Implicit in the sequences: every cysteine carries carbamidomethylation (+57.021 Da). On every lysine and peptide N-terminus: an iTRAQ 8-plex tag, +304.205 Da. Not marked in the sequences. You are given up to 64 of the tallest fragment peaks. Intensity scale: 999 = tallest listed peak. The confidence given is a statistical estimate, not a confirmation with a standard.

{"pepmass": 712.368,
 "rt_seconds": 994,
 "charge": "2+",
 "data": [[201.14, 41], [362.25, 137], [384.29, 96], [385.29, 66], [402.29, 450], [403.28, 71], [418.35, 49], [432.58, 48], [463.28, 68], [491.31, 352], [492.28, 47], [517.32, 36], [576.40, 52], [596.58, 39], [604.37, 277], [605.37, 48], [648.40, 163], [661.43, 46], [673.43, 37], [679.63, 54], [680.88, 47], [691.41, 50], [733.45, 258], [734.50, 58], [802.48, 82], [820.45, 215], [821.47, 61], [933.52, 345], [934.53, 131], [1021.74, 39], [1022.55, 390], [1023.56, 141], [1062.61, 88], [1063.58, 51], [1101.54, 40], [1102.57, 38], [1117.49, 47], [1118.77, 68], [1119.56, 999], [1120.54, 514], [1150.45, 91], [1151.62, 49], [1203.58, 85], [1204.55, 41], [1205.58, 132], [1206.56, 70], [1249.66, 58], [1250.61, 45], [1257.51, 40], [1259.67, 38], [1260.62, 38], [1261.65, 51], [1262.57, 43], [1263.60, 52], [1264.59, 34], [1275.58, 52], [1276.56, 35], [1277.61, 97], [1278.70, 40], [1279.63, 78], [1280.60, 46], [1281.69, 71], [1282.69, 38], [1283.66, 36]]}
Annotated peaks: 402.29 y(3); 517.32 y(4); 691.41 y(6); 933.52 y(8); 1062.61 y(9); 362.25 b(1); 491.31 b(2); 733.45 b(4); 1022.55 b(7); 1150.45 b(8); 1249.66 b(9); 384.29 y(3)-H2O; 673.43 y(6)-H2O; 802.48 b(5)-H2O; 463.28 a(2); 576.40 a(3); 604.37 y(5) or b(3); 820.45 y(7) or b(5); 403.28 y(3) 13C; 492.28 b(2) 13C; 734.50 b(4) 13C; 934.53 y(8) 13C; 1023.56 b(7) 13C; 1063.58 y(9) 13C; 1151.62 b(8) 13C; 1250.61 b(9) 13C
Possible peptides:
#1 GELESSDQVR 99%
Protein match: Ribosome-binding protein 1 (Rrbp1, F1M853)
Residues: 1233-1242
Residues the ladder does not order: L3-E4

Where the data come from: Sample species: Rattus rattus. Proteolysis: trypsin. Acquired on LTQ Orbitrap Velos with CID. MS2 resolution: low (0.5 m/z tolerance).